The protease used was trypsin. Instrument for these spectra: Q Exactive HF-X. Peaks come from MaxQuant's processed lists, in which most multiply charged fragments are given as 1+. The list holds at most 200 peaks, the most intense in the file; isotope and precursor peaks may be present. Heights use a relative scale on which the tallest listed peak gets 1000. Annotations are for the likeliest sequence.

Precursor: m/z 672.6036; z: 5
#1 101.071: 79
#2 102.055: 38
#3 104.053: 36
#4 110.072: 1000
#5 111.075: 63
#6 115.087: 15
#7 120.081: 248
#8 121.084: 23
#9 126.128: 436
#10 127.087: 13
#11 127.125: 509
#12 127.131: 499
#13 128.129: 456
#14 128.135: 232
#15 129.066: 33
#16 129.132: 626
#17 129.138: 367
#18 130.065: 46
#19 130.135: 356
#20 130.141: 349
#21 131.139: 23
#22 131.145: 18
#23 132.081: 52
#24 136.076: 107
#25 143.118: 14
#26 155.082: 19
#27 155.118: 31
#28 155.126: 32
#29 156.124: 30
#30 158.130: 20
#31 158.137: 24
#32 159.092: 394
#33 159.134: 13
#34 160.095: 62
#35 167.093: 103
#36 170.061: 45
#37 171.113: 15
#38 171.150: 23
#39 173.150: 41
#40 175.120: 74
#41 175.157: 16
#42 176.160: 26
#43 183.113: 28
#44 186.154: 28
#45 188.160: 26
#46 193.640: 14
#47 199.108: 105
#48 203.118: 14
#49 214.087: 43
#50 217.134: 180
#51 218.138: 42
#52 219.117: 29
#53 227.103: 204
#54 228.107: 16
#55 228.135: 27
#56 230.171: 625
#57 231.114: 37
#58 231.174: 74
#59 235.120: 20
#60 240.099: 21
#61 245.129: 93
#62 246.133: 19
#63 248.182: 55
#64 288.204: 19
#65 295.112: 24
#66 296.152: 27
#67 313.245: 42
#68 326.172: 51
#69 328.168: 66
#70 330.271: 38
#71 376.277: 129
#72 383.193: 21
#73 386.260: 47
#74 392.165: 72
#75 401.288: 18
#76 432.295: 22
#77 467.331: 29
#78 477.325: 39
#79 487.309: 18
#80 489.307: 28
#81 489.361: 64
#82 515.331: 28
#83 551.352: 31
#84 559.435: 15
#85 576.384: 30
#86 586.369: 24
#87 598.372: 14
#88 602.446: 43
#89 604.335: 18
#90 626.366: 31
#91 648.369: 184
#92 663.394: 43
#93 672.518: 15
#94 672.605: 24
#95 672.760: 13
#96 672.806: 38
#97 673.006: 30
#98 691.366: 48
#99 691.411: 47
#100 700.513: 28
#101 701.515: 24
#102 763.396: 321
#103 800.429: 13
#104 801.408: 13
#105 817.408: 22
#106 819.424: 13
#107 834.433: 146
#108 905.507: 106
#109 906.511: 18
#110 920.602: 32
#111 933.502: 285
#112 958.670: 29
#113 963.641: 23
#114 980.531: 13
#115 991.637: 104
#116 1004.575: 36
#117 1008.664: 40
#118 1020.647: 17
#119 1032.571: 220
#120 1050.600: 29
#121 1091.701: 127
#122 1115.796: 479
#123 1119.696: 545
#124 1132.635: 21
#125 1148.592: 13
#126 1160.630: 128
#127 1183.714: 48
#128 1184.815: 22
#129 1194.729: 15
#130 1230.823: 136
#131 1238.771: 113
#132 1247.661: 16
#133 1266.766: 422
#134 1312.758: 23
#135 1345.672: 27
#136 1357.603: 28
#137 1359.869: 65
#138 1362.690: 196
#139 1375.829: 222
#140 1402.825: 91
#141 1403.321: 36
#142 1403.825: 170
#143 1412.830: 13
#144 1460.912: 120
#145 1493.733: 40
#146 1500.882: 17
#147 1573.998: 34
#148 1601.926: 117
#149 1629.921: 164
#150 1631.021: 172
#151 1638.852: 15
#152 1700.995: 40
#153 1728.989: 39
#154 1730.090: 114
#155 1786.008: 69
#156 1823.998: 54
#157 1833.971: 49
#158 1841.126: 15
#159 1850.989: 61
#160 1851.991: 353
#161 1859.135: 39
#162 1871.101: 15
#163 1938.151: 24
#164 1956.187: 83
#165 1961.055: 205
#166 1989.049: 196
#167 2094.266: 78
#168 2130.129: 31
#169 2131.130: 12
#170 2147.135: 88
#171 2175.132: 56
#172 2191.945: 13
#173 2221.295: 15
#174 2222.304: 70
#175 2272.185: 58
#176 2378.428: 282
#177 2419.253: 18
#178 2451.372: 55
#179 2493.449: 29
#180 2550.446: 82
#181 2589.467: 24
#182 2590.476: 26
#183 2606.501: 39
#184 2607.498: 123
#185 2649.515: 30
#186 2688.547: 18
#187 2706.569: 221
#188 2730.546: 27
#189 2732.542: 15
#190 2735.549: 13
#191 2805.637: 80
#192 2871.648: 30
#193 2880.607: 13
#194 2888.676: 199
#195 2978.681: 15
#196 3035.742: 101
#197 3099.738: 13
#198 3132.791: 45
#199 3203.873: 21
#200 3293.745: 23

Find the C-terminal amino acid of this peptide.
Lysine (K)

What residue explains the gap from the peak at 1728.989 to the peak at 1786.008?
Peak-to-peak difference 57.019; matches glycine (G), residue mass 57.021.

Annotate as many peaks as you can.
y(1) +K(tmt) at 376.277, y(2) +L at 489.361, y(3) +I at 602.446, y(6) +GK(tmt)V at 1115.796, y(7) +N(deam) at 1230.823, y(8) +E at 1359.869, y(9) +T at 1460.912, y(10) +L at 1573.998, y(11) +G at 1631.021, y(12) +V at 1730.090, y(13) +E at 1859.135, y(14) +P at 1956.187, b(2) +(tmt)-K(tmt)L at 700.513, b(3)++ +Y at 432.295, b(4) +G at 920.602, b(5) +A at 991.637, b(6) +Q at 1119.696, b(7) +F at 1266.766, b(8) +H at 1403.825, b(9) +P at 1500.882, b(10) +E at 1629.921, b(11) +V at 1728.989, b(12) +G at 1786.008, y(13)-H2O at 1841.126, y(16)-H2O at 2222.304, b(6)-H2O++ at 551.352, a(1) at 559.435, a(5) at 963.641, a(6) at 1091.701, a(7) at 1238.771, a(8) at 1375.829, a(10) at 1601.926, a(11) at 1700.995, p^5 at 672.605, int PEV at 326.172, int PEVG at 383.193, imm(Q) at 101.071, imm(E) at 102.055, imm(H) at 110.072, imm(F) at 120.081, imm(Y) at 136.076, whole tag at 230.171, tag reporter at 126.128, tag reporter at 127.125, tag reporter at 127.131, tag reporter at 128.129, tag reporter at 128.135, tag reporter at 129.132, tag reporter at 129.138, tag reporter at 130.135, tag reporter at 130.141, tag reporter at 131.139, tag reporter at 131.145, imm(H) isotope at 111.075, imm(F) isotope at 121.084, whole tag isotope at 231.174, p^5 isotope at 672.806, p^5 2nd isotope at 673.006, b(2) isotope at 701.515

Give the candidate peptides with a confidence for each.
(tmt)-K(tmt)LYGAQFHPEVGLTEN(deam)GK(tmt)VILK(tmt) (confidence 99%)